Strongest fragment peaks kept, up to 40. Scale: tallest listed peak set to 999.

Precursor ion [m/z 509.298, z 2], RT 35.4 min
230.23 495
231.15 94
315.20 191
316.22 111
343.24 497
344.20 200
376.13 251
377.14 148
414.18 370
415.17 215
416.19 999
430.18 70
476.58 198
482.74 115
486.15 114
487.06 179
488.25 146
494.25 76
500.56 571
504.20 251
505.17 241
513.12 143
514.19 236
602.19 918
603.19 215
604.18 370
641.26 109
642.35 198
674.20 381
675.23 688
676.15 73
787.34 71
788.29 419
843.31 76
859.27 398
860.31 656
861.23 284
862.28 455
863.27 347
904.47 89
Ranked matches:
  [TMT6plex]-GESVLQR [35%]
  [TMT6plex]-VSGELQR [10%]
  [TMT6plex]-SIGDLGAR [10%]
  another sequence or form [45%]
Neutral mass: 1016.581 Da
Fragment annotation, assuming the first:
416.19  y3 or b2
500.56  p-H2O++
602.19  y5
603.19  y5 iso1
843.31  b6

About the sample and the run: Sampled organism(s): Mus musculus. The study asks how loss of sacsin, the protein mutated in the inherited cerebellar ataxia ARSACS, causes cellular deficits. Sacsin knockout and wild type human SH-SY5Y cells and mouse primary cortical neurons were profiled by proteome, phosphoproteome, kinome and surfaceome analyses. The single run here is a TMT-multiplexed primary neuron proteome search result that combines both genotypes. Digestion: trypsin. The fragments were produced by CID. The fragment scans are low resolution (about ±0.5 m/z).